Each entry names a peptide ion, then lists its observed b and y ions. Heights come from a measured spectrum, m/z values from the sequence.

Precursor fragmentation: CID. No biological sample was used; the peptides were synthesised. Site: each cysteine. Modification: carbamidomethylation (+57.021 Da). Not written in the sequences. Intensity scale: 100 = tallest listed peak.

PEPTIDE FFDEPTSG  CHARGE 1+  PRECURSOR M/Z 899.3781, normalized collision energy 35
295.144 = 2.0% (b2)
361.172 = 100.0% (y4)
410.171 = 10.0% (b3)
490.214 = 5.0% (y5)
539.214 = 23.0% (b4)
605.241 = 6.0% (y6)
636.266 = 6.0% (b5)
737.314 = 19.0% (b6)
752.310 = 3.0% (y7)
824.346 = 45.0% (b7)

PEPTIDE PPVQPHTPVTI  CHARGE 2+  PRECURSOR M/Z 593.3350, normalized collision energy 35
233.150 = 12.0% (y2)
294.181 = 3.0% (b3)
328.679 = 1.0% (b6^2)
379.203 = 9.0% (b7^2)
422.240 = 10.0% (b4)
427.730 = 4.0% (b8^2)
429.271 = 31.0% (y4)
477.264 = 80.0% (b9^2)
496.282 = 5.0% (y9^2)
519.293 = 100.0% (b5)
527.788 = 39.0% (b10^2)
530.318 = 10.0% (y5)
544.809 = 4.0% (y10^2)
656.352 = 18.0% (b6)
757.399 = 55.0% (b7)
764.430 = 6.0% (y7)
953.520 = 13.0% (b9)

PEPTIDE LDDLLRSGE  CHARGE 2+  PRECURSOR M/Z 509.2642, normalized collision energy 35
148.060 = 5.0% (y1)
205.082 = 6.0% (y2)
229.118 = 31.0% (b2)
292.114 = 18.0% (y3)
344.145 = 50.0% (b3)
395.209 = 2.0% (y7^2)
435.738 = 6.0% (b8^2)
448.215 = 85.0% (y4)
452.722 = 2.0% (y8^2)
457.229 = 36.0% (b4)
561.299 = 100.0% (y5)
570.313 = 25.0% (b5)
674.383 = 26.0% (y6)
726.414 = 40.0% (b6)
789.410 = 79.0% (y7)
813.446 = 9.0% (b7)
870.468 = 15.0% (b8)
904.437 = 15.0% (y8)

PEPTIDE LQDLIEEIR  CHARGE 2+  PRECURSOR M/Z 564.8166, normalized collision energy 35
175.119 = 3.0% (y1)
242.150 = 22.0% (b2)
288.203 = 8.0% (y2)
357.177 = 18.0% (b3)
417.246 = 11.0% (y3)
470.261 = 12.0% (b4)
508.275 = 7.0% (y8^2)
546.288 = 46.0% (y4)
583.345 = 8.0% (b5)
659.372 = 36.0% (y5)
712.388 = 4.0% (b6)
772.456 = 17.0% (y6)
841.430 = 4.0% (b7)
887.483 = 100.0% (y7)
954.514 = 4.0% (b8)
1015.542 = 2.0% (y8)

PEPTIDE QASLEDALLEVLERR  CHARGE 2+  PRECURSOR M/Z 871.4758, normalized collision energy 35
331.220 = 12.1% (y2)
549.835 = 100.0% (y9^2)
607.349 = 15.1% (y10^2)
644.289 = 3.0% (b6)
672.415 = 12.1% (y5)
728.412 = 3.0% (y12^2)
771.928 = 12.1% (y13^2)
784.420 = 12.1% (b14^2)
1098.663 = 24.2% (y9)
1567.833 = 3.0% (b14)

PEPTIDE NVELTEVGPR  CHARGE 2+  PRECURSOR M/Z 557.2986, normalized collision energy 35
175.119 = 3.0% (y1)
214.119 = 24.0% (b2)
272.172 = 12.0% (y2)
329.193 = 33.0% (y3)
343.161 = 17.0% (b3)
428.262 = 23.0% (y4)
450.743 = 2.0% (y8^2)
456.245 = 19.0% (b4)
500.277 = 16.0% (y9^2)
658.352 = 39.0% (y6)
686.336 = 9.0% (b6)
771.436 = 33.0% (y7)
785.404 = 23.0% (b7)
842.425 = 10.0% (b8)
900.479 = 100.0% (y8)

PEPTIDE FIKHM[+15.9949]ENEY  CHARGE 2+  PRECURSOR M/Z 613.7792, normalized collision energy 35
182.081 = 2.2% (y1)
261.160 = 13.3% (b2)
389.255 = 2.2% (b3)
425.167 = 4.4% (y3)
458.721 = 11.1% (b7^2)
483.703 = 15.6% (y7^2)
523.242 = 100.0% (b8^2)
526.314 = 4.4% (b4)
540.245 = 6.7% (y8^2)
554.209 = 2.2% (y4)
673.349 = 8.9% (b5)
701.245 = 6.7% (y5)
802.392 = 13.3% (b6)
838.304 = 22.2% (y6)
916.435 = 13.3% (b7)
966.399 = 33.3% (y7)
1045.477 = 2.2% (b8)

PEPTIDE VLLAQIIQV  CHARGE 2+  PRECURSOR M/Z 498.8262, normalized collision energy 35
213.160 = 7.8% (b2)
246.145 = 46.7% (y2)
326.244 = 8.9% (b3)
359.229 = 72.2% (y3)
397.281 = 18.9% (b4)
472.313 = 62.2% (y4)
525.340 = 73.4% (b5)
600.372 = 18.9% (y5)
638.424 = 96.7% (b6)
671.409 = 7.8% (y6)
751.508 = 100.0% (b7)
784.493 = 7.8% (y7)
879.566 = 83.3% (b8)
897.577 = 1.1% (y8)

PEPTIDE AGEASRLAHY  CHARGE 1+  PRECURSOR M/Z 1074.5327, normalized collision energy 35
319.140 = 2.0% (y2)
390.177 = 2.0% (y3)
503.261 = 4.0% (y4)
572.279 = 17.0% (b6)
659.362 = 3.0% (y5)
685.363 = 6.0% (b7)
746.394 = 3.0% (y6)
756.400 = 10.0% (b8)
817.432 = 64.0% (y7)
893.459 = 100.0% (b9)
946.474 = 4.0% (y8)
1003.496 = 2.0% (y9)

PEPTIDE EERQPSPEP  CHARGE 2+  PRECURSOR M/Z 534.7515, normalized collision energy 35
245.113 = 8.6% (y2)
259.092 = 5.7% (b2)
272.130 = 5.7% (b4^2)
342.166 = 28.6% (y3)
405.709 = 5.7% (y7^2)
412.698 = 14.3% (b7^2)
470.230 = 8.6% (y8^2)
477.220 = 54.3% (b8^2)
526.251 = 100.0% (y5)
543.252 = 5.7% (b4)
640.305 = 5.7% (b5)
727.337 = 37.1% (b6)
810.410 = 11.4% (y7)
824.390 = 5.7% (b7)
939.453 = 5.7% (y8)
953.432 = 42.8% (b8)

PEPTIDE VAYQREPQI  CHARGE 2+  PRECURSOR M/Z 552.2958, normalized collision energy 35
171.113 = 1.5% (b2)
260.160 = 3.0% (y2)
321.682 = 3.0% (y5^2)
334.176 = 3.0% (b3)
357.213 = 28.4% (y3)
422.719 = 9.0% (b7^2)
462.235 = 7.5% (b4)
467.243 = 100.0% (y7^2)
486.256 = 71.6% (y4)
502.762 = 14.9% (y8^2)
618.336 = 7.5% (b5)
642.357 = 22.4% (y5)
747.378 = 38.8% (b6)
770.416 = 17.9% (y6)
844.431 = 4.5% (b7)
933.479 = 13.4% (y7)
972.490 = 3.0% (b8)

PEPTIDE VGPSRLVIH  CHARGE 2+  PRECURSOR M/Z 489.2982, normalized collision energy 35
156.077 = 45.0% (y1)
157.097 = 4.0% (b2)
249.145 = 2.0% (b5^2)
269.161 = 20.0% (y2)
305.687 = 1.0% (b6^2)
319.211 = 1.0% (y5^2)
341.182 = 3.0% (b4)
355.221 = 2.0% (b7^2)
368.229 = 2.0% (y3)
411.253 = 42.0% (y7^2)
411.763 = 18.0% (b8^2)
439.764 = 34.0% (y8^2)
481.313 = 26.0% (y4)
497.283 = 3.0% (b5)
610.367 = 5.0% (b6)
637.414 = 2.0% (y5)
709.436 = 34.0% (b7)
724.446 = 3.0% (y6)
821.499 = 11.0% (y7)
822.520 = 100.0% (b8)
878.521 = 4.0% (y8)